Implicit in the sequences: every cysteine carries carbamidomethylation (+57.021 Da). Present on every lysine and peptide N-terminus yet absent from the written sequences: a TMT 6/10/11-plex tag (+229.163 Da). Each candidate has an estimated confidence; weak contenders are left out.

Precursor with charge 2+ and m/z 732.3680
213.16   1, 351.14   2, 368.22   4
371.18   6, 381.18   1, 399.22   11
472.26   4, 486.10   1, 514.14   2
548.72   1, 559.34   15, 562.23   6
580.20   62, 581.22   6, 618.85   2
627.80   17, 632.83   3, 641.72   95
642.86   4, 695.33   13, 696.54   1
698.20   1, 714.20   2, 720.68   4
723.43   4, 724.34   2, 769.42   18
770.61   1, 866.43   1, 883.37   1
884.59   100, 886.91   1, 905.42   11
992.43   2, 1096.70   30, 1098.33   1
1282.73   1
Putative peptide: ELSPLDPDWY (99%)
PTMs: only the fixed ones | Formula: C66[13C]4H99N12[15N]O21 | Error: +2.1 ppm | Intensity explained: 64% | Cleavages seen: 6 of 9 | Species: Paratrimastix pyriformis | Observed mass: 1462.721 Da | Order taken from the database: E1-L2, P4-L5, P7-D8
Explained peaks: 884.59 = b6 | 580.20 = y4 | 1096.70 = b8 | 769.42 = b5 | 559.34 = b3 | 695.33 = y5 | 905.42 = y7 | 562.23 = y4-H2O | 581.22 = y4 iso1 | 723.43 = precursor-H2O^2+ | 368.22 = y2 | 472.26 = b2 | 992.43 = y8 | 351.14 = y2-NH3 | 770.61 = b5 iso1 | 1282.73 = b9

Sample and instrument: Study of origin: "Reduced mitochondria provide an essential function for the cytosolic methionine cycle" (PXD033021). Organism: Paratrimastix pyriformis. Recorded for this sample: material: cells; tmt channels: differential centrifugation subcellular fractions (LOPIT). Proteolytic enzyme: trypsin. The instrument in this experiment was Orbitrap Fusion; ions were fragmented by CID. Fragment tolerance: 0.5 m/z.